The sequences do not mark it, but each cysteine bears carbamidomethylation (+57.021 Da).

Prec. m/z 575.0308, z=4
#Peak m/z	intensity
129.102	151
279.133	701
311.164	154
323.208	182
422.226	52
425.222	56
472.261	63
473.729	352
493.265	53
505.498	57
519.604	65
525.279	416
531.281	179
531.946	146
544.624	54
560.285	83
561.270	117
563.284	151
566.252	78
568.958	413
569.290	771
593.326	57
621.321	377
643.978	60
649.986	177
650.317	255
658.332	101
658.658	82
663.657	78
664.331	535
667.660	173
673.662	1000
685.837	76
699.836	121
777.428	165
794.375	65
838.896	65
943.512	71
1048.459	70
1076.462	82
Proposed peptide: RQHAQPPKPSSDSSGGRSSAPY, probable
Elemental formula: C95H149N33O34
Theoretical neutral mass: 2296.0945 Da
Matched intensity: 41%
Protein match: TBC domain-containing protein kinase-like protein (TBCK, Q8TEA7)
Location: 711-732
Neutral mass: 2296.094 Da
Stretches of unproven order: R1-H3, P6-K8, P9-S14, G15-S19, P21-Y22
Ions assigned: 279.133 -> y2 | 311.164 -> b5^2+ | 323.208 -> int. PPK | 422.226 -> b3 | 472.261 -> b8^2+ | 493.265 -> b4 | 593.326 -> a5 | 621.321 -> b5 | 649.986 -> b19^3+ | 650.317 -> b19^3+ isotope | 673.662 -> b20^3+ | 794.375 -> y8 | 838.896 -> y17^2+ | 943.512 -> b8

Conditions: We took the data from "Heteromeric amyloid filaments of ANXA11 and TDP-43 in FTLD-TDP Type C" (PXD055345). Sample organism: Homo sapiens. Sample details: material: prefrontal cortex, sarkosyl-insoluble filament extract; clinical group: FTLD-TDP type C; extract: sarkosyl-insoluble, chymotrypsin digest; fraction: 2. The protease used was chymotrypsin. Spectra from Q Exactive Plus, fragmentation method HCD.